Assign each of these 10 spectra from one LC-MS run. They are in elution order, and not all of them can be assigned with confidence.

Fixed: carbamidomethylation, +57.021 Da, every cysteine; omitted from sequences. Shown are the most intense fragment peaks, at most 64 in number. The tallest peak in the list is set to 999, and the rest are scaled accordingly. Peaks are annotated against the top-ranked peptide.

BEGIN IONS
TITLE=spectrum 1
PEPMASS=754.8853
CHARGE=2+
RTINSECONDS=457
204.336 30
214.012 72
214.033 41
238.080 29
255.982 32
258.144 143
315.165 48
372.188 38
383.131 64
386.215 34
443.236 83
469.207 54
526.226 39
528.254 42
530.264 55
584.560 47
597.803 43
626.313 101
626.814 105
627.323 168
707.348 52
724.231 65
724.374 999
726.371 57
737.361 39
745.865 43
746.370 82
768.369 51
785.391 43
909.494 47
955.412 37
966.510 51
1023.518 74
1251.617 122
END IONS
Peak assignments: {"y3 +PNR": 386.215, "y4 +G": 443.236, "y5 +S": 530.264, "y6 +P": 627.323, "y7 +P": 724.374, "y9 +GK": 909.494, "y10 +G": 966.510, "y13(2+) +GNG": 597.803, "y14 +G": 1251.617, "y14(2+)": 626.313, "y15(2+) +K[+72.0211]": 726.371, "b2 +GK[+72.0211]": 258.144, "b3 +G": 315.165, "b4 +G": 372.188, "b9": 785.391, "y7-17": 707.348, "b5-17": 469.207, "b6-17": 526.226, "b9-17": 768.369, "parent-17(2+)": 746.370, "y14(2+) isotope": 626.814}
Assignment: GK[+72.0211]GGNGGGKPPSGPNR - 75%
Neutral mass: 1507.756 Da

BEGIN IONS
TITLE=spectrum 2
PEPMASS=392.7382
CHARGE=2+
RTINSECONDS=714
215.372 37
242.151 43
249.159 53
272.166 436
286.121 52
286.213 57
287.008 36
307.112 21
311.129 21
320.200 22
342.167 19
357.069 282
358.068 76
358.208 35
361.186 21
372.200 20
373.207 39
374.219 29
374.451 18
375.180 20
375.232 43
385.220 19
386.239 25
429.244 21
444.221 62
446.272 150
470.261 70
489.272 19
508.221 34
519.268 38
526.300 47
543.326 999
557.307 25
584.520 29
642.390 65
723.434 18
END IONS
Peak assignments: {"y2 +K[+72.0211]R": 375.232, "y3 +A": 446.272, "y4 +P": 543.326, "y4(2+)": 272.166, "y5 +V": 642.390, "b3 +AAV": 242.151, "y2-17": 358.208, "y3-17": 429.244, "y4-17": 526.300}
Assignment: AAVPAK[+72.0211]R - 90%
Monoisotopic mass: 783.4603 Da
Bond coverage: 4 of 6
Protein match: Nucleolar and coiled-body phosphoprotein 1 (NOLC1, Q14978)
Neutral mass: 783.462 Da

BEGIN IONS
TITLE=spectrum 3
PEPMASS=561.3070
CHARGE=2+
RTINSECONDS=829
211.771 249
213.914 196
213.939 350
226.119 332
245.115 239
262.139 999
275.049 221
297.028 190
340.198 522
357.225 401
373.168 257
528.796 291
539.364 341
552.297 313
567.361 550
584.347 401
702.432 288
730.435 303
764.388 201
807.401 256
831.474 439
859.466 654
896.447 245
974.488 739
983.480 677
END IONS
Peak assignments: {"y2 +DK": 262.139, "y6": 764.388, "b2 +K[+72.0211]R": 357.225, "b4 +PI": 567.361, "b5 +Y": 730.435, "b6 +E": 859.466, "b7 +D": 974.488, "y2-17": 245.115, "y3-18": 373.168, "b2-17": 340.198, "a4": 539.364, "a5": 702.432, "a6": 831.474, "parent-17(2+)": 552.297}
Assignment: K[+72.0211]RPIYEDK isolated at M+1 - 90%
Monoisotopic mass: 1119.5924 Da
Bond coverage: 5 of 7
Protein match: Eukaryotic translation initiation factor 5B (EIF5B, O60841)
Neutral mass: 1120.599 Da (M+1 peak)

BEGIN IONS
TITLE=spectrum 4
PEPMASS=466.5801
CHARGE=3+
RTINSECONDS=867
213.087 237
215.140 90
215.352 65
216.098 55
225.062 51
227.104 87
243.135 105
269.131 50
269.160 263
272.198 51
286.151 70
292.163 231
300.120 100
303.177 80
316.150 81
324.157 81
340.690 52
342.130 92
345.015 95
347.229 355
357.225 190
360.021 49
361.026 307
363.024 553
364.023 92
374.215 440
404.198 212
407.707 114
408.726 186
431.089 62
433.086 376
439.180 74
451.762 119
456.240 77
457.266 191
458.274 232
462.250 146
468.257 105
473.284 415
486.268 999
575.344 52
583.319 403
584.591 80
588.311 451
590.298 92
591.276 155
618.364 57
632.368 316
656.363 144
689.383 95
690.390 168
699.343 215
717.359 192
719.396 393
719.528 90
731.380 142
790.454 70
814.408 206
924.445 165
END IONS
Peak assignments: {"y2 +QR": 303.177, "y3 +A": 374.215, "y4 +V": 473.284, "y5 +D": 588.311, "y6 +E": 717.359, "y7 +P": 814.408, "y7(2+)": 407.707, "b2 +RK[+72.0211]": 357.225, "b3 +E": 486.268, "b4 +P": 583.319, "b4(2+)": 292.163, "b5(2+) +P": 340.690, "b7 +ED": 924.445, "y2-17": 286.151, "y6-18": 699.343, "b3-18": 468.257, "a3": 458.274, "EP internal": 227.104, "EPP internal": 324.157, "PED internal": 342.130, "PPED internal": 439.180}
Assignment: RK[+72.0211]EPPEDVAQR isolated at M+1 - 90%
Monoisotopic mass: 1395.7106 Da
Bond coverage: 8 of 10
Protein match: tRNA (guanine(26)-N(2))-dimethyltransferase (TRMT1, Q9NXH9)
Neutral mass: 1396.718 Da (M+1 peak)

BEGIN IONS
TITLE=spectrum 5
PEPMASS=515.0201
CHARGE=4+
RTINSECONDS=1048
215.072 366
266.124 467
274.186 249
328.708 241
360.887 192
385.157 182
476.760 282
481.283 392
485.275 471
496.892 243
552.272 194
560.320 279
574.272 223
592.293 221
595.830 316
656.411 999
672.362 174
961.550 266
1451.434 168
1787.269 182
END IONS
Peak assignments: {"y5": 656.411, "y5(2+)": 328.708, "y8 +PAH": 961.550, "y8(2+)": 481.283, "y10(2+) +AS": 560.320, "y11(2+) +A": 595.830, "b2 +HQ": 266.124, "b6": 592.293, "b6-18": 574.272}
Assignment: HQPASASSTAASPAHPAK[+72.0211]LR - 35%
Neutral mass: 2056.051 Da

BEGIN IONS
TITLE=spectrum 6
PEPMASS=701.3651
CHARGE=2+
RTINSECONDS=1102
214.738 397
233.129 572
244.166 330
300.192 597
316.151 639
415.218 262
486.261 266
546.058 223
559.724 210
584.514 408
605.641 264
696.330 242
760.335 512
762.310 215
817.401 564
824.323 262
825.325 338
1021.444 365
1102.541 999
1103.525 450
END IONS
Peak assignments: {"y7": 817.401, "y10 +DAV": 1102.541, "b2 +VK[+72.0211]": 300.192, "b3 +D": 415.218, "b4 +A": 486.261}
Assignment: VK[+72.0211]DAVEQQGEVK - 40%
Neutral mass: 1400.716 Da

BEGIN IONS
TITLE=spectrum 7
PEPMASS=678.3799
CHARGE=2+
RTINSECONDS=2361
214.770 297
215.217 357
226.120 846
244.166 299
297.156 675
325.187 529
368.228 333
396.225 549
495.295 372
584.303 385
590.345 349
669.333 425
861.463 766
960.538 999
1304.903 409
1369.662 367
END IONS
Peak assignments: {"y5": 590.345, "y8 +AEA": 861.463, "y9 +V": 960.538, "b3 +APQ": 297.156, "b4 +V": 396.225, "b5 +V": 495.295, "a4": 368.228, "PQ internal": 226.120, "PQV internal": 325.187}
Assignment: APQVVAEAAK[+72.0211]TAK - 35%
Neutral mass: 1354.745 Da

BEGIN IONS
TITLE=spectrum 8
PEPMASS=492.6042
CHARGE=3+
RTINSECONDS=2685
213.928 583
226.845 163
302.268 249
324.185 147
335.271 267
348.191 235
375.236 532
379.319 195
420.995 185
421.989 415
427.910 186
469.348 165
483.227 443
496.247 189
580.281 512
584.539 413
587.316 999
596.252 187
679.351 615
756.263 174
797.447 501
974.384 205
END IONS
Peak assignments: {"y2 +K[+72.0211]R": 375.236, "y4 +PD": 587.316, "y6 +PI": 797.447, "b4": 483.227, "b5 +P": 580.281, "b6 +V": 679.351}
Assignment: RPNDPVPIPDK[+72.0211]R - 40%
Neutral mass: 1474.791 Da

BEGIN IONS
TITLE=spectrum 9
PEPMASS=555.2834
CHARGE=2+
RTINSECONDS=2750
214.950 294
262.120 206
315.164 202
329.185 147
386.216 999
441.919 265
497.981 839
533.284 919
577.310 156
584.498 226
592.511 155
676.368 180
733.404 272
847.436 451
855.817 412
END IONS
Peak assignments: {"y4": 386.216, "y5 +F": 533.284, "y6 +K[+72.0211]": 733.404, "b3 +GGF": 262.120}
Assignment: GGFNK[+72.0211]FGGPR isolated at M+1 - 40%
Neutral mass: 1108.552 Da (M+1 peak)

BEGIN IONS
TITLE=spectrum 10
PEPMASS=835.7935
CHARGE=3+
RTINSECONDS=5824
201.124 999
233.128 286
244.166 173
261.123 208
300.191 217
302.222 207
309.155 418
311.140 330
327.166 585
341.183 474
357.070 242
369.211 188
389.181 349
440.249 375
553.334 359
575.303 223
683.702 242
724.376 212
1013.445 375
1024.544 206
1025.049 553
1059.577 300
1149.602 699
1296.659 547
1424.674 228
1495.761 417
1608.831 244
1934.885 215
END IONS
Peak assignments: {"y2 +PK": 244.166, "y6": 724.376, "y9 +PK[+72.0211]Q": 1149.602, "y9(2+)": 575.303, "y10 +F": 1296.659, "y12 +AQ": 1495.761, "y13 +L": 1608.831, "y17(2+)": 1024.544, "b2 +SL": 201.124, "b3 +V": 300.191, "b4-18": 369.211, "b5-18": 440.249, "PTQ-18 internal": 309.155, "PTQ internal": 327.166, "PTQIL internal": 553.334}
Assignment: SLVSAPTQILAQFPK[+72.0211]QHQQSPK - 40%
Neutral mass: 2504.359 Da

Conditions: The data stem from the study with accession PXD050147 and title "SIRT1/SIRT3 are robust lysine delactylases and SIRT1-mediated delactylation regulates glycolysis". Sample origin: Homo sapiens. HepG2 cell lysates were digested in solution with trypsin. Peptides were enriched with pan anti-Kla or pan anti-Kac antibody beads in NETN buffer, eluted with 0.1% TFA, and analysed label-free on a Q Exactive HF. Sample details: strain: HepG2; material: cells; health: hepatoblastoma; genotype: SIRT1 knockout; extract: lysine lactylation peptide enrichment (pan anti-Kla). The proteins underwent trypsin digestion. Instrument: Q Exactive HF (fragmentation by HCD).